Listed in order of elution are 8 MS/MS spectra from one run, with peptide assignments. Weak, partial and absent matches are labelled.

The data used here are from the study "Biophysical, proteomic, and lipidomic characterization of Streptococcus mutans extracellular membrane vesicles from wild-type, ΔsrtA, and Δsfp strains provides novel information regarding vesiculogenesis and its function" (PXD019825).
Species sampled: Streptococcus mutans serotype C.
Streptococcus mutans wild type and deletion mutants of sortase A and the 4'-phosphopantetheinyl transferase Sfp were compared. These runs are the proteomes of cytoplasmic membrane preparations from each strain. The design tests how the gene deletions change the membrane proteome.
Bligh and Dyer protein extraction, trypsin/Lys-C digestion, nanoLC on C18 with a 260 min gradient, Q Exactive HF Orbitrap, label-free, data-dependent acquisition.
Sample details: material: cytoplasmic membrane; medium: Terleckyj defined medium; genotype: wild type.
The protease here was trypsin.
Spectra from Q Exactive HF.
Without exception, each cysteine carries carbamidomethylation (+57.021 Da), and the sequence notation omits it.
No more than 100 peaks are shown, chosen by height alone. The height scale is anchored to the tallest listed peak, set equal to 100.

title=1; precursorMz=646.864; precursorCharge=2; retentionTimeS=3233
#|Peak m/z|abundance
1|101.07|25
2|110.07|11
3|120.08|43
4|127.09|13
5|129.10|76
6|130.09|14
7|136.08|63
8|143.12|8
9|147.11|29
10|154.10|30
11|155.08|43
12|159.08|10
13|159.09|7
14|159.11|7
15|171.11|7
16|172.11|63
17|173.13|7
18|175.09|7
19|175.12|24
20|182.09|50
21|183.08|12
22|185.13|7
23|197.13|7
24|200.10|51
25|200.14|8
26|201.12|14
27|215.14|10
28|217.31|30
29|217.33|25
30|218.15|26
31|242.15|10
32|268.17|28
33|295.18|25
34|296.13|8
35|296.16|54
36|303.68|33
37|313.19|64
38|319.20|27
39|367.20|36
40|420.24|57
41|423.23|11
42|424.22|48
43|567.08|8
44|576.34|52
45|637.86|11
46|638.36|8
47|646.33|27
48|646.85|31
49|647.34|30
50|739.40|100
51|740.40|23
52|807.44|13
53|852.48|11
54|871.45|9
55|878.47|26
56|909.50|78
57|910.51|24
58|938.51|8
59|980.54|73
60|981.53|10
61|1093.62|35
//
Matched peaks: [(101.07, "a1"), (129.10, "y1-H2O"), (130.09, "y1-NH3"), (136.08, "Imm-Y"), (143.12, "internal GI-CO"), (147.11, "y1"), (171.11, "internal GI"), (172.11, "a2"), (182.09, "b2-H2O"), (183.08, "b2-NH3"), (185.13, "internal AL"), (200.10, "b2"), (200.14, "y2-H2O"), (201.12, "y2-NH3"), (218.15, "y2"), (242.15, "internal LAG"), (295.18, "b3-H2O"), (296.16, "b3-NH3"), (313.19, "b3"), (319.20, "y3"), (367.20, "b4-NH3"), (420.24, "y4"), (423.23, "b5-H2O"), (424.22, "b5-NH3"), (576.34, "y6"), (637.86, "precursor-H2O^2"), (638.36, "precursor-H2O^2 isotope"), (739.40, "y7"), (740.40, "y7 isotope"), (852.48, "y8"), (909.50, "y9"), (910.51, "y9 isotope"), (980.54, "y10"), (981.53, "y10 isotope"), (1093.62, "y11")]
Rank 1: QALAGIYGVTTAK, 99%
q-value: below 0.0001 | From protein: DNA mismatch repair protein MutL (mutL, A0AAX1K1X2) | Residues whose order the peaks leave open: Q1-A2, G8-V9

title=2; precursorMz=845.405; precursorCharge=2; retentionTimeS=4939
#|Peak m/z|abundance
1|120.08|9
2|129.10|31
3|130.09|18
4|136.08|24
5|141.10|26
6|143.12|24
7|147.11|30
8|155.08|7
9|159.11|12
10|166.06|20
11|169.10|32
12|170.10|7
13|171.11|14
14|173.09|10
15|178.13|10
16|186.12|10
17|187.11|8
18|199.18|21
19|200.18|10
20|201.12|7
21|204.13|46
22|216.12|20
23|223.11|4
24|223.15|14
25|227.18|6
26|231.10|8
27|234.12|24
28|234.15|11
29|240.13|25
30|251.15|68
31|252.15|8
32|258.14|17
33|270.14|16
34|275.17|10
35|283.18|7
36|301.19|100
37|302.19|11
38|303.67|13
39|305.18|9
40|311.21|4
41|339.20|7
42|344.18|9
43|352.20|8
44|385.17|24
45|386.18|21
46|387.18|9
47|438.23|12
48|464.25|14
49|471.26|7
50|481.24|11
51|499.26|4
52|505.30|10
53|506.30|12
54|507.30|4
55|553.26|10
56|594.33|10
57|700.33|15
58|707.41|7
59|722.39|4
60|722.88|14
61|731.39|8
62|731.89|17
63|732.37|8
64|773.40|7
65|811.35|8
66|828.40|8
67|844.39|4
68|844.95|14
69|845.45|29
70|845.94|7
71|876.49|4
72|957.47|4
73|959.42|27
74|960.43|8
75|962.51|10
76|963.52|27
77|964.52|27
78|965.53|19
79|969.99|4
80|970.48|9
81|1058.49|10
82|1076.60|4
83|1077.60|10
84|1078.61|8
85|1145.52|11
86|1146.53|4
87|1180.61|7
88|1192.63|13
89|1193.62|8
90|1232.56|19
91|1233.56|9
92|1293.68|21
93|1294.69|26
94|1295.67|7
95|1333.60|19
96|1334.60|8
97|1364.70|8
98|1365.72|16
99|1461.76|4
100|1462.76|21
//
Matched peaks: [(120.08, "Imm-F"), (129.10, "y1-H2O"), (130.09, "y1-NH3"), (136.08, "Imm-Y"), (143.12, "a2"), (147.11, "y1"), (171.11, "b2"), (186.12, "y2-H2O"), (187.11, "y2-NH3"), (204.13, "y2"), (240.13, "b3-H2O"), (258.14, "b3"), (275.17, "y3"), (339.20, "b4-H2O"), (438.23, "y4"), (553.26, "y5"), (700.33, "y6"), (731.39, "b8"), (811.35, "y7-NH3"), (828.40, "y7"), (959.42, "y8"), (960.43, "y8 isotope"), (1058.49, "y9"), (1145.52, "y10"), (1146.53, "y10 isotope"), (1232.56, "y11"), (1233.56, "y11 isotope"), (1333.60, "y12"), (1334.60, "y12 isotope")]
Rank 1: GISVTSSVMQFDYAGK, 90%
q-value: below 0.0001 | From protein: Peptide chain release factor 3 (prfC, Q8DV91) | Residues whose order the peaks leave open: G1-I2
Probable second peptide in the scan: LHTELLKEDTLHDFYTLYPGK, charge 3, m/z 845.10; its peaks: b2 251.15, y3 301.19, b3 352.20, y4 464.25, b4 481.24, b5 594.33, b6 707.41, b10 1180.61

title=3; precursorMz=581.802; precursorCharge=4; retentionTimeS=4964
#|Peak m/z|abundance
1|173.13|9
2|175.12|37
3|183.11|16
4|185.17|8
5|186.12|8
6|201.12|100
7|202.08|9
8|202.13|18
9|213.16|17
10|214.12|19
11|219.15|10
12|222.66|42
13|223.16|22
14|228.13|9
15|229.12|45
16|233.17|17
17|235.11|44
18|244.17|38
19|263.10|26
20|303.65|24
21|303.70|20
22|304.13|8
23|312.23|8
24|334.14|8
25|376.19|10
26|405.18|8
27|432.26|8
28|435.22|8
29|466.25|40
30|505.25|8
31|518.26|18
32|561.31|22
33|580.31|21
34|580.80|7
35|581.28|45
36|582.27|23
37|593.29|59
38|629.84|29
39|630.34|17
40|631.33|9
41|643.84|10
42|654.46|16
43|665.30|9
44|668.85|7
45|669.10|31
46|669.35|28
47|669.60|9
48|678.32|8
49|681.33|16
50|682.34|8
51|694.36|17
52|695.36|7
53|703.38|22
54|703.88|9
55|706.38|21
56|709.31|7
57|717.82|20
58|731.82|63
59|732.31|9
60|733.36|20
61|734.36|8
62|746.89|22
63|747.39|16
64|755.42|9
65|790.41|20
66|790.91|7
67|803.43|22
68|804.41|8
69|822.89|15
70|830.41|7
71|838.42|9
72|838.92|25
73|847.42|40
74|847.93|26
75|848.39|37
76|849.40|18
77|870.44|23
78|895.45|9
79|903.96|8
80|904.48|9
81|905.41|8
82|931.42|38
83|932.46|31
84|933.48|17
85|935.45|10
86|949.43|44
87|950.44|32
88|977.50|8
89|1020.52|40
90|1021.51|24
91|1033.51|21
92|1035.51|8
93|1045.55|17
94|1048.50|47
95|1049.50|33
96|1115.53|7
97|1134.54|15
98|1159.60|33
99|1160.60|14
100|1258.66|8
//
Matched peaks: [(376.19, "internal IDF"), (432.26, "y3"), (518.26, "b5"), (561.31, "y4"), (629.84, "y10^2"), (630.34, "y10^2 isotope"), (631.33, "b6"), (694.36, "y11-H2O^2"), (703.38, "y11^2"), (703.88, "y11^2 isotope"), (746.89, "y12^2"), (747.39, "y12^2 isotope"), (790.41, "y13^2"), (790.91, "y13^2 isotope"), (803.43, "y6"), (838.42, "y14-H2O^2"), (838.92, "y14-NH3^2"), (847.42, "y14^2"), (847.93, "y14^2 isotope"), (895.45, "y15-NH3^2"), (903.96, "y15^2"), (977.50, "y16^2"), (1045.55, "y8"), (1048.50, "b10-H2O"), (1049.50, "b10-H2O isotope"), (1159.60, "y9"), (1160.60, "y9 isotope"), (1258.66, "y10")]
Rank 1: AAIDFLNSSFVNLENKEERK, 99%
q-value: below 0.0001 | From protein: Glucose-6-phosphate isomerase (pgi, Q9X670) | Residues whose order the peaks leave open: A1-D4, L13-E14, N15-K16, E18-K20

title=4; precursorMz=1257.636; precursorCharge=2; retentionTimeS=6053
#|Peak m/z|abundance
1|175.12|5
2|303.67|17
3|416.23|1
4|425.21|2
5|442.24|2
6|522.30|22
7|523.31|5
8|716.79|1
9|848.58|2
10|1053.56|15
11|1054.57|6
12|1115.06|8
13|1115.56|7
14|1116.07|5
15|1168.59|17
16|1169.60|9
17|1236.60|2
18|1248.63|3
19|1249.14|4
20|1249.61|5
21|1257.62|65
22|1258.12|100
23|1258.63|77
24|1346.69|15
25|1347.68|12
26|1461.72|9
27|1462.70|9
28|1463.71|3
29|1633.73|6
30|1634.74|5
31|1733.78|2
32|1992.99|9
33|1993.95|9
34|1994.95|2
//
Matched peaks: [(175.12, "y1"), (425.21, "b4-NH3"), (442.24, "b4"), (522.30, "y4"), (523.31, "y4 isotope"), (1053.56, "b10"), (1054.57, "b10 isotope"), (1115.06, "y19^2"), (1115.56, "y19^2 isotope"), (1168.59, "b11"), (1169.60, "b11 isotope"), (1248.63, "precursor-H2O^2"), (1249.14, "precursor-H2O^2 isotope"), (1346.69, "y11"), (1461.72, "y12"), (1633.73, "y14"), (1634.74, "y14 isotope"), (1992.99, "b18")]
Rank 1: LGDRVQLVGDDFFVTNTDYLAR, 90%
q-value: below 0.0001 | From protein: Enolase (eno, Q8DTS9) | Residues whose order the peaks leave open: L1-D3, V5-V8, G9-D10, F12-D18, Y19-A21

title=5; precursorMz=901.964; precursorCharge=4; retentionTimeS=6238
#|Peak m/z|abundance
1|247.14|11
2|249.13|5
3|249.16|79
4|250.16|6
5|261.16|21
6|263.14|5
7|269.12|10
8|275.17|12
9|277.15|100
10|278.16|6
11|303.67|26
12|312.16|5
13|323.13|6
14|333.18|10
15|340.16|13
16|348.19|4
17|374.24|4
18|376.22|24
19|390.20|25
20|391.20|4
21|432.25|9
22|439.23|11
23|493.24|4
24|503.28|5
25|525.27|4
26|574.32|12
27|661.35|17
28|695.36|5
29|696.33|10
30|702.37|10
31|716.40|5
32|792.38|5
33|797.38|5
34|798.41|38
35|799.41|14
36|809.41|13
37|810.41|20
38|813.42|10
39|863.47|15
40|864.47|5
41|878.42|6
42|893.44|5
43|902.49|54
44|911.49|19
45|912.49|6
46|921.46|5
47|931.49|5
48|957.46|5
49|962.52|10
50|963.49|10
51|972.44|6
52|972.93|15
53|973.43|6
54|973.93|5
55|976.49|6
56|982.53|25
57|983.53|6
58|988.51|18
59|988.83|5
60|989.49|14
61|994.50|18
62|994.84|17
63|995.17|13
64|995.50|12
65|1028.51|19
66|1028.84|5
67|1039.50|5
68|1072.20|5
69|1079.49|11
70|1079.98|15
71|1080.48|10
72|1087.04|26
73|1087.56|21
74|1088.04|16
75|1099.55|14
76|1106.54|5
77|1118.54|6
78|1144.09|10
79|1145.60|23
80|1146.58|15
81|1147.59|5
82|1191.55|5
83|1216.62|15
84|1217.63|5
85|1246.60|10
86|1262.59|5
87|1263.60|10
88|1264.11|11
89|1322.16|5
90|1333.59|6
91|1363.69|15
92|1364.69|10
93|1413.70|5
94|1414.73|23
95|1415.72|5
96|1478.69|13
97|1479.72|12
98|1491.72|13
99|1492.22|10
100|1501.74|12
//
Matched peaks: [(247.14, "internal VF"), (249.16, "a2"), (250.16, "a2 isotope"), (263.14, "internal YV"), (269.12, "internal PNG"), (277.15, "b2"), (278.16, "b2 isotope"), (333.18, "y3"), (340.16, "internal PNGA"), (348.19, "internal VFT"), (376.22, "b3"), (432.25, "y4"), (439.23, "internal PNGAV"), (661.35, "y6"), (798.41, "y7"), (799.41, "y7 isotope"), (911.49, "y8"), (921.46, "b17-H2O^2"), (963.49, "b9"), (982.53, "y9"), (983.53, "y9 isotope"), (994.50, "y28^3"), (994.84, "y28^3 isotope"), (995.17, "y28^3 2nd isotope"), (995.50, "y28^3 3rd isotope"), (1087.04, "y20^2"), (1145.60, "y10"), (1216.62, "y11"), (1217.63, "y11 isotope"), (1363.69, "y12"), (1364.69, "y12 isotope"), (1414.73, "b13-H2O"), (1415.72, "b13-H2O isotope")]
Rank 1: IYVFTPNGAVQELPKDSGPIDFAYAIHTQVGEK, 90%
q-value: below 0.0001 | From protein: GTP diphosphokinase (IGS65_007020, A0AAX1K114) | Residues whose order the peaks leave open: I1-Y2, F4-T5, P6-A9, V10-L13, P14-D21, T28-Q29, G31-K33
Probable second peptide in the scan: HGESEWNKANLFTGWADVDLSEEGTQQAIDAGK, charge 4, m/z 901.67; its peaks: y3 275.17, y4 390.20, y5 503.28, y6 574.32, y7 702.37, y9 931.49, y10 988.51

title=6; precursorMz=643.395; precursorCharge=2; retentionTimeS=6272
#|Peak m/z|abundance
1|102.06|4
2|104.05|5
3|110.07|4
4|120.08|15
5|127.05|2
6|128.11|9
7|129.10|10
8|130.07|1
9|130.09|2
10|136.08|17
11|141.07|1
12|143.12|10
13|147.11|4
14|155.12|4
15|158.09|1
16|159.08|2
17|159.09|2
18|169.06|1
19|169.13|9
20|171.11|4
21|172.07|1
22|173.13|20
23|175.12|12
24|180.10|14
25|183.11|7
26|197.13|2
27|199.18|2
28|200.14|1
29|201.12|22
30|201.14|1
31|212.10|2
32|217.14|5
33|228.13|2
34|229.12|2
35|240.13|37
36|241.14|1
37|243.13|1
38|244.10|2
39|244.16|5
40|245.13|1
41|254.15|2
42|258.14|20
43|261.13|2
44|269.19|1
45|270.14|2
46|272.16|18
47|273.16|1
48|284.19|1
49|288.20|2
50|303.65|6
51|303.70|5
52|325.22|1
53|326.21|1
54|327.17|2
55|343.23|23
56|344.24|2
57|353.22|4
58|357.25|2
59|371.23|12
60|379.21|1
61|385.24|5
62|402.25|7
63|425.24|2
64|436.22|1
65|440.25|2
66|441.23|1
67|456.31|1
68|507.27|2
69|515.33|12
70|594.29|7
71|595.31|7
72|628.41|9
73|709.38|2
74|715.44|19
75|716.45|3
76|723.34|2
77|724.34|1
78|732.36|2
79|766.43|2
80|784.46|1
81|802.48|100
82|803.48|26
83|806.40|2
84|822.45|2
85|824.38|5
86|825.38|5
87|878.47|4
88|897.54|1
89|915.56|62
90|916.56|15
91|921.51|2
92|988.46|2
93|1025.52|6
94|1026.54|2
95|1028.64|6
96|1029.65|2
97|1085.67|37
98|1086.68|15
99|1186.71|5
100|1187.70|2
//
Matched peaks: [(141.07, "internal TG-H2O"), (143.12, "internal GL-CO"), (158.09, "y1-NH3"), (159.08, "internal TG"), (171.11, "internal GL"), (173.13, "a2"), (175.12, "y1"), (183.11, "b2-H2O"), (200.14, "internal LN-CO"), (201.12, "b2"), (228.13, "internal LN"), (240.13, "b3-H2O"), (241.14, "b3-H2O isotope"), (254.15, "internal TGL-H2O"), (258.14, "b3"), (272.16, "internal TGL"), (273.16, "internal TGL isotope"), (284.19, "internal GLI"), (288.20, "y2"), (343.23, "a4"), (344.24, "a4 isotope"), (353.22, "b4-H2O"), (371.23, "b4"), (402.25, "y3"), (515.33, "y4"), (628.41, "y5"), (715.44, "y6"), (716.45, "y6 isotope"), (784.46, "y7-H2O"), (802.48, "y7"), (803.48, "y7 isotope"), (915.56, "y8"), (916.56, "y8 isotope"), (1028.64, "y9"), (1029.65, "y9 isotope"), (1085.67, "y10"), (1086.68, "y10 isotope"), (1186.71, "y11"), (1187.70, "y11 isotope")]
Rank 1: VTGLISSLLNIR, 99%
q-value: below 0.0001 | From protein: DegV family protein (IGS65_005035, A0AAX1JZH6) | Residues whose order the peaks leave open: none

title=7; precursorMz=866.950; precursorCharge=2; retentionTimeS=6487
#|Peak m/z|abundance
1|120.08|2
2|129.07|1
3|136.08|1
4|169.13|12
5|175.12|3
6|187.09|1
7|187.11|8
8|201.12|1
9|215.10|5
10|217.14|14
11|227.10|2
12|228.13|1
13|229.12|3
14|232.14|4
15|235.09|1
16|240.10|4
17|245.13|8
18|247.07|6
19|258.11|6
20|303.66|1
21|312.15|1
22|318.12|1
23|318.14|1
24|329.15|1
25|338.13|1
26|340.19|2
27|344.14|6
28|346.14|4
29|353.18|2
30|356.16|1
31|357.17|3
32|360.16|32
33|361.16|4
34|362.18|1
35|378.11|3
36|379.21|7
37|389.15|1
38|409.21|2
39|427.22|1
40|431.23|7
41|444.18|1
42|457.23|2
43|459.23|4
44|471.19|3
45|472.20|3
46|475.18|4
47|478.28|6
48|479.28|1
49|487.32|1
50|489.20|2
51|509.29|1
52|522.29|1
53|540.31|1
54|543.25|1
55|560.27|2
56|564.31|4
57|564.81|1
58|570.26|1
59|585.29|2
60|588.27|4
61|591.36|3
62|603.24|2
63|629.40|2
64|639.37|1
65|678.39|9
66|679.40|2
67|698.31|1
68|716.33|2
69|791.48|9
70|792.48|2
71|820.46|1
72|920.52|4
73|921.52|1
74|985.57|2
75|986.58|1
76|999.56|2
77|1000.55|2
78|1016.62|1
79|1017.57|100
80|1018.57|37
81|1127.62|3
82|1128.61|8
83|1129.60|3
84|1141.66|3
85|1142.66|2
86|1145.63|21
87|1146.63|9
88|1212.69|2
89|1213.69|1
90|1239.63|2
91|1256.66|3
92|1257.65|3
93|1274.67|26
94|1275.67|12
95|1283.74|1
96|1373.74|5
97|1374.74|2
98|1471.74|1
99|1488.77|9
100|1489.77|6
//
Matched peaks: [(120.08, "Imm-F"), (175.12, "y1"), (187.11, "internal DV-CO"), (201.12, "internal LS"), (215.10, "internal DV"), (217.14, "a2"), (227.10, "internal PE"), (229.12, "internal VE"), (232.14, "y2"), (240.10, "internal EQ-H2O"), (245.13, "b2"), (247.07, "internal MD"), (258.11, "internal EQ"), (340.19, "internal PEL"), (344.14, "internal DVE"), (346.14, "internal MDV"), (357.17, "internal VEQ"), (360.16, "b3"), (361.16, "b3 isotope"), (362.18, "y3-NH3"), (379.21, "y3"), (431.23, "a4"), (459.23, "b4"), (472.20, "internal DVEQ"), (475.18, "internal MDVE"), (478.28, "y4"), (479.28, "y4 isotope"), (509.29, "y9^2"), (560.27, "a5"), (564.31, "y10-H2O^2"), (564.81, "y10-H2O^2 isotope"), (570.26, "b5-H2O"), (588.27, "b5"), (591.36, "y5"), (639.37, "internal PELSIV"), (678.39, "y6"), (679.40, "y6 isotope"), (698.31, "b6-H2O"), (716.33, "b6"), (791.48, "y7"), (792.48, "y7 isotope"), (920.52, "y8"), (921.52, "y8 isotope"), (999.56, "y9-H2O"), (1000.55, "y9-NH3"), (1017.57, "y9"), (1018.57, "y9 isotope"), (1127.62, "y10-H2O"), (1128.61, "y10-NH3"), (1129.60, "y10-NH3 isotope"), (1145.63, "y10"), (1146.63, "y10 isotope"), (1256.66, "y11-H2O"), (1257.65, "y11-NH3"), (1274.67, "y11"), (1275.67, "y11 isotope"), (1373.74, "y12"), (1374.74, "y12 isotope"), (1471.74, "y13-NH3"), (1488.77, "y13"), (1489.77, "y13 isotope")]
Rank 1: LMDVEQPELSIVFGR, 99%
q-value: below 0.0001 | From protein: DEAD-box ATP-dependent RNA helicase CshA (cshA, A0AAX1K0W5) | Residues whose order the peaks leave open: L1-M2

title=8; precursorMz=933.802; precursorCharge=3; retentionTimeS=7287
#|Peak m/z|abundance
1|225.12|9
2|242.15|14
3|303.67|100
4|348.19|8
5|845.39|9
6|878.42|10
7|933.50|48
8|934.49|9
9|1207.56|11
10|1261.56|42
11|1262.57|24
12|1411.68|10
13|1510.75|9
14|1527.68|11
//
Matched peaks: [(225.12, "b2-NH3"), (242.15, "b2"), (845.39, "y6"), (1261.56, "y10"), (1262.57, "y10 isotope")]
Rank 1: LQTDYVDLVLIHQPFGDYYGTWR, 60%; else other, 40%